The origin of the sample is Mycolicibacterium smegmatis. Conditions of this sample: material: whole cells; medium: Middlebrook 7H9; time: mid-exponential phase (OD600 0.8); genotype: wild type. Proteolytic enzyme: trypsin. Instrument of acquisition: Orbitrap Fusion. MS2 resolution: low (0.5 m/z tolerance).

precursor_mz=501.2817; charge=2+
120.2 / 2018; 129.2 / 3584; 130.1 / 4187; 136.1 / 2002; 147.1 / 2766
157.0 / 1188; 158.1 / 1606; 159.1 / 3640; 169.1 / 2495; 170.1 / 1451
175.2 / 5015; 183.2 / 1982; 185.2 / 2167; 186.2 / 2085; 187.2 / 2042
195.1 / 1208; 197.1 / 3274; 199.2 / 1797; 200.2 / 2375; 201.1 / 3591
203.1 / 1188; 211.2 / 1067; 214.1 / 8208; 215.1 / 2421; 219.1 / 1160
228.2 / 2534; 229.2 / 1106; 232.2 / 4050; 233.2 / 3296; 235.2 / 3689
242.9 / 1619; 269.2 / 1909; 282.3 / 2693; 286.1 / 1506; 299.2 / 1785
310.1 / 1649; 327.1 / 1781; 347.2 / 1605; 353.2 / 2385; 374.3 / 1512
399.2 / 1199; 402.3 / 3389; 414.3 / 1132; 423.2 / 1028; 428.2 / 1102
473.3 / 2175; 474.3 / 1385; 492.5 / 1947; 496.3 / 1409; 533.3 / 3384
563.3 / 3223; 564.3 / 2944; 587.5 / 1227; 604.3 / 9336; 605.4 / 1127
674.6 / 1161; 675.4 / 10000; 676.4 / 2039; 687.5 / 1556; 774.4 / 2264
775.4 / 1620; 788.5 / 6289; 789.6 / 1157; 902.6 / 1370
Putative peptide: VNLAAMVQR 99%
Mods: none; Calculated mass: 1000.5488 Da; Mass error: +0.1 ppm; Backbone bonds with an ion: 7 of 8; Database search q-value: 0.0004; From protein: Ribonuclease D (MSMEI_2709, I7G0M5); Residues the ladder does not order: V7-Q8
Ion assignments: 675.4: y6+, 604.3: y5+, 214.1: b2+, 788.5: y7+, 175.2: y1+, 402.3: y3+, 533.3: y4+, 197.1: b2-NH3+, 676.4: y6+ isotope, 492.5: prec-H2O++, 299.2: a3+, 327.1: b3+, 286.1: y2-NH3+, 902.6: y8+, 789.6: y7+ isotope, 605.4: y5+ isotope